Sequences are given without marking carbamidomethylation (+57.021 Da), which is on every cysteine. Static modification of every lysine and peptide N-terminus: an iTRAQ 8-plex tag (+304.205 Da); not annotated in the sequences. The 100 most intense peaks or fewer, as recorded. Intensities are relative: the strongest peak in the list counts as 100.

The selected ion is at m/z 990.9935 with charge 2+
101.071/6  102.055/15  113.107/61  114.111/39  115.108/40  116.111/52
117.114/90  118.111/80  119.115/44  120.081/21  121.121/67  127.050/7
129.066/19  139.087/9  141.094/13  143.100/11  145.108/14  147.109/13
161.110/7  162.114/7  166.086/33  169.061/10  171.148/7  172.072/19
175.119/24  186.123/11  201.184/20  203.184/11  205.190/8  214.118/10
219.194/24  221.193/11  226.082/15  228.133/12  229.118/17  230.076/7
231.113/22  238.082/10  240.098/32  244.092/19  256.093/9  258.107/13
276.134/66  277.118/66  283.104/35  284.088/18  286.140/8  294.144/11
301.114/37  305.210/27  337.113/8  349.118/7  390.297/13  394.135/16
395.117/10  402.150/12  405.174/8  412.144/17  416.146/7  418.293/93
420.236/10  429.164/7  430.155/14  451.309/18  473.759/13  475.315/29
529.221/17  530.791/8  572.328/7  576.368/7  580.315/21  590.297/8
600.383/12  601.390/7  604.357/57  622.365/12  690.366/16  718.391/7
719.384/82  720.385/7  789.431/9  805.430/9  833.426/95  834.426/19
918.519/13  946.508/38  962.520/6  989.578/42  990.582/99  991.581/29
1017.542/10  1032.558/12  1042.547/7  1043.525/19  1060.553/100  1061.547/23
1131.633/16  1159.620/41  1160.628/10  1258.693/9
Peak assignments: 166.086 [y1]; 294.144 [y2]; 418.293 [b1]; 475.315 [b2]; 604.357 [b3]; 719.384 [b4]; 833.426 [b5]; 946.508 [b6]; 1060.553 [b7]; 1159.620 [b8]; 1258.693 [b9]; 276.134 [y2-H2O]; 277.118 [y2-NH3]; 405.174 [y3-H2O]; 1042.547 [b7-H2O]; 1043.525 [b7-NH3]; 390.297 [a1]; 576.368 [a3]; 805.430 [a5]; 918.519 [a6]; 1032.558 [a7]; 172.072 [int GN]; 186.123 [int NV-CO]; 214.118 [int NV]; 226.082 [int NE-H2O]; 228.133 [int NI]; 229.118 [int VE]; 230.076 [int DN]; 240.098 [int EQ-H2O]; 244.092 [int NE]; 258.107 [int EQ]; 283.104 [int EGN-H2O]; 286.140 [int VEG]; 301.114 [int EGN]; 430.155 [int EGNE]; 101.071 [immonium Q]; 102.055 [immonium E]; 305.210 [cleaved tag]; 113.107 [reporter ion]; 114.111 [reporter ion]; 115.108 [reporter ion]; 116.111 [reporter ion]; 117.114 [reporter ion]; 118.111 [reporter ion]; 119.115 [reporter ion]; 121.121 [reporter ion]; 720.385 [b4 iso1]; 834.426 [b5 iso1]; 1061.547 [b7 iso1]; 1160.628 [b8 iso1]
Match: LGEDNINVVEGNEQF
Reliability: almost certain, 99%
Mods: only the fixed ones
Chemical formula: C78[13C]7H133N22[15N]O31
Calculated monoisotopic mass: 1979.9743 Da
Cleavages seen: 11 of 14
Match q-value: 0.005
Source protein: Serine protease 1 (PRSS1, P00760)
Measured neutral mass: 1979.972 Da

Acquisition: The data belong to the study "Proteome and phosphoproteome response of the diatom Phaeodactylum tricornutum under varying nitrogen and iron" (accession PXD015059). Source species: Phaeodactylum tricornutum. Experimental condition: material: cells. Proteolytic enzyme: trypsin. Measurements were performed with LTQ Orbitrap Velos as the instrument.